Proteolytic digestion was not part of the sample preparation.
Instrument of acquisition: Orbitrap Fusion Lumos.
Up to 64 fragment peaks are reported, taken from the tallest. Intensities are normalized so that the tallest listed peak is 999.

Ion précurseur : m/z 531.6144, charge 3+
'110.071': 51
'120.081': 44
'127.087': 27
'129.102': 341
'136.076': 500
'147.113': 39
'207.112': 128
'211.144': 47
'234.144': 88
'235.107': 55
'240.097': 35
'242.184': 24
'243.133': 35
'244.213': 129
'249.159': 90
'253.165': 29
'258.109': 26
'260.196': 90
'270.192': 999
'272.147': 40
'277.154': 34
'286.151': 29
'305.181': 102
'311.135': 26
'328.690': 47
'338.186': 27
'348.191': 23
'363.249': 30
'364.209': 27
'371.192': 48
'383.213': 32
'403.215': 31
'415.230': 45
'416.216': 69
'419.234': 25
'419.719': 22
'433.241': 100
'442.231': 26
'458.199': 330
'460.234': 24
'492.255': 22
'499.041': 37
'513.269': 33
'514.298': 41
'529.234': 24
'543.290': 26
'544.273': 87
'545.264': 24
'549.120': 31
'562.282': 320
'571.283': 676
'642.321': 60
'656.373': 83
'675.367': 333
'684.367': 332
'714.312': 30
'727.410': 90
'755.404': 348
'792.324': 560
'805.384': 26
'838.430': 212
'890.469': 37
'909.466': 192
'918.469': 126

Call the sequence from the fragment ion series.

Neutral precursor mass: 1591.821 Da, from m/z 531.6144 at charge 3+.

y ladder (C-terminus first), start = water + proton (19.018):
y1 147.113: +128.095 = K
y2 234.144: +87.031 = S
y3 305.181: +71.037 = A
y4 433.241: +128.060 = Q
y5 562.282: +129.041 = E
y6 675.367: +113.085 = L/I
y7 838.430: +163.063 = Y
y8 909.466: +71.036 = A
Mass difference, last y ion to MH+: 683.36 = an unassigned stretch

Stepping through the b ions from the N-terminus, beginning from a proton (1.007):
b2 286.151: +285.144 = possibly E + R, or V + W
b4 458.199: +172.048 = possibly D + G
b5 571.283: +113.084 = L/I
b6 684.367: +113.084 = L/I
b7 755.404: +71.037 = A
b8 918.469: +163.065 = Y

So far the sequence reads [gap 285.144][gap 172.048]LLAYLEQASK, with masses in place of the unread parts. I and L are not distinguished.

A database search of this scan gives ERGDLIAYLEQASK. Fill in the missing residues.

The gap of 285.144 is ER, calculated 285.144.
The gap of 172.048 is GD, calculated 172.048.
Its calculated mass is 1591.821 Da, and the precursor gives 1591.821.

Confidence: very high, 99%
Ions assigned:
| m/z | ion |
|---|---|
| 129.102 | y1-18 |
| 136.076 | immonium Y |
| 147.113 | y1 |
| 207.112 | internal-AY-28 |
| 234.144 | y2 |
| 235.107 | internal-AY |
| 240.097 | internal-EQ-18 |
| 243.133 | internal-LE |
| 249.159 | internal-YL-28 |
| 258.109 | internal-EQ |
| 277.154 | internal-YL |
| 286.151 | b2 |
| 305.181 | y3 |
| 338.186 | y6^2+ |
| 348.191 | internal-IAY |
| 371.192 | internal-LEQ |
| 415.230 | y4-18 |
| 416.216 | y4-17 |
| 419.719 | y7^2+ |
| 433.241 | y4 |
| 442.231 | internal-LEQA |
| 458.199 | b4 |
| 543.290 | a5 |
| 544.273 | y5-18 |
| 562.282 | y5 |
| 571.283 | b5 |
| 656.373 | a6 |
| 675.367 | y6 |
| 684.367 | b6 |
| 727.410 | a7 |
| 755.404 | b7 |
| 838.430 | y7 |
| 890.469 | a8 |
| 909.466 | y8 |
| 918.469 | b8 |